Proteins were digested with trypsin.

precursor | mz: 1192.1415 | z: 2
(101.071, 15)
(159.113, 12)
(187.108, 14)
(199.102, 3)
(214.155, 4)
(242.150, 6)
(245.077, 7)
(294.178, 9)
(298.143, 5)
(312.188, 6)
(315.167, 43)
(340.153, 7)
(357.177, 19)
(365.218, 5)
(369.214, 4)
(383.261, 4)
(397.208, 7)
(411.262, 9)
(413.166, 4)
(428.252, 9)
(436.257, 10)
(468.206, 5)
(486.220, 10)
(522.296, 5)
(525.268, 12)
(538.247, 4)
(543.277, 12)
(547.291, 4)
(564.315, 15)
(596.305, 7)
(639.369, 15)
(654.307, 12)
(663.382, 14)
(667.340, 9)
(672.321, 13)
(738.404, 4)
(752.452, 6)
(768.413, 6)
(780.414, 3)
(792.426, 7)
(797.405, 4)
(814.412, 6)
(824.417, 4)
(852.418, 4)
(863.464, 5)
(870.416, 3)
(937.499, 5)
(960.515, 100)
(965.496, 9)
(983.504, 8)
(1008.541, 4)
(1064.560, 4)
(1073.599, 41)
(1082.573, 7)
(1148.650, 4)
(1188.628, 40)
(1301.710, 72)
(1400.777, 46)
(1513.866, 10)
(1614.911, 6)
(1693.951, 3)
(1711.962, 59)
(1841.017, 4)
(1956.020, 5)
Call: SVQLDEPTLVLDLPAEVQAAFK (confident)
Modified residues: none
Chemical formula: C108H175N25O35
Theoretical neutral mass: 2382.2682 Da
Precursor mass error: +0.1 ppm
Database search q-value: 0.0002
Precursor neutral mass: 2382.268 Da
Order not shown by the fragments: S1-V2, F21-K22
Fragment annotation: {"294.178": "y(2)", "365.218": "y(3)", "436.257": "y(4)", "564.315": "y(5)", "663.382": "y(6)", "792.426": "y(7)", "863.464": "y(8)", "960.515": "y(9)", "1073.599": "y(10)", "1188.628": "y(11)", "1301.710": "y(12)", "1400.777": "y(13)", "1513.866": "y(14)", "1614.911": "y(15)", "1711.962": "y(16)", "1841.017": "y(17)", "1956.020": "y(18)", "187.108": "b(2)", "315.167": "b(3)", "428.252": "b(4)", "543.277": "b(5)", "672.321": "b(6)", "870.416": "b(8)", "983.504": "b(9)", "1082.573": "b(10)", "547.291": "y(5)-17", "1693.951": "y(16)-18", "298.143": "b(3)-17", "525.268": "b(5)-18", "654.307": "b(6)-18", "852.418": "b(8)-18", "965.496": "b(9)-18", "1064.560": "b(10)-18", "159.113": "a(2)", "214.155": "internal QL-28", "242.150": "internal QL", "245.077": "internal DE", "357.177": "internal QLD", "397.208": "internal DLPA", "411.262": "internal PTLV", "486.220": "internal QLDE", "596.305": "internal PAEVQA", "639.369": "internal PTLVLD", "101.071": "imm Q"}